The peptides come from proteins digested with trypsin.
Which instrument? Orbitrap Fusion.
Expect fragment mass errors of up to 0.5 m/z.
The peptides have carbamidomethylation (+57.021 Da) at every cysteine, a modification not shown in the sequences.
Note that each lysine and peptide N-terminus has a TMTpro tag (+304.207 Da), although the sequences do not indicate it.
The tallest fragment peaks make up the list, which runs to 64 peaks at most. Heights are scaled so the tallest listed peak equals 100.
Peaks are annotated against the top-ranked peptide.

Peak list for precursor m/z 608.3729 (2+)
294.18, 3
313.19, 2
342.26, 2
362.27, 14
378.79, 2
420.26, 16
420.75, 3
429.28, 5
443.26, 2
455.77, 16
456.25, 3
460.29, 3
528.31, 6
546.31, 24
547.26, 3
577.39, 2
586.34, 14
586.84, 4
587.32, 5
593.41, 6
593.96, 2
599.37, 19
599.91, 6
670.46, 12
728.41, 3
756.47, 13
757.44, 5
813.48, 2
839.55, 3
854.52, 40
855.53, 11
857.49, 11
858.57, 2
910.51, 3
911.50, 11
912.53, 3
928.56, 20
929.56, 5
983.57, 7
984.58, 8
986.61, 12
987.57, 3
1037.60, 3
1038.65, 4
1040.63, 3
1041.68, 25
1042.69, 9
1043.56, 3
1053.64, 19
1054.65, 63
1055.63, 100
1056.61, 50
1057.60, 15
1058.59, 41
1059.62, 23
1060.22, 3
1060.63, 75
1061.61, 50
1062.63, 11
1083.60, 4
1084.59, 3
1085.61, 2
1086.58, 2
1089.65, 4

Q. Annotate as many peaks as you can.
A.
460.29	y(4)
670.46	y(6)
854.52	y(8)
362.27	b(1)
546.31	b(3)
756.47	b(5)
857.49	b(6)
928.56	b(7)
1041.68	b(8)
342.26	y(3)-NH3
443.26	y(4)-NH3
528.31	b(3)-H2O
839.55	b(6)-H2O
910.51	b(7)-H2O
599.37	parent-H2O^2
547.26	b(3) M+1
855.53	y(8) M+1
858.57	b(6) M+1
929.56	b(7) M+1
1042.69	b(8) M+1

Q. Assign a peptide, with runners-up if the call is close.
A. GPSPLTAIR
ID confidence: 99%

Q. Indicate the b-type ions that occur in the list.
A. b1, b3, b5, b6, b7 and b8.

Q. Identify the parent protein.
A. Protein-glutamine gamma-glutamyltransferase 4 (TGM4, A0A5F8AHV0), residues 364 to 372 (not unique: other genes encoding it, 1).

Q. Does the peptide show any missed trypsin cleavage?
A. There are none.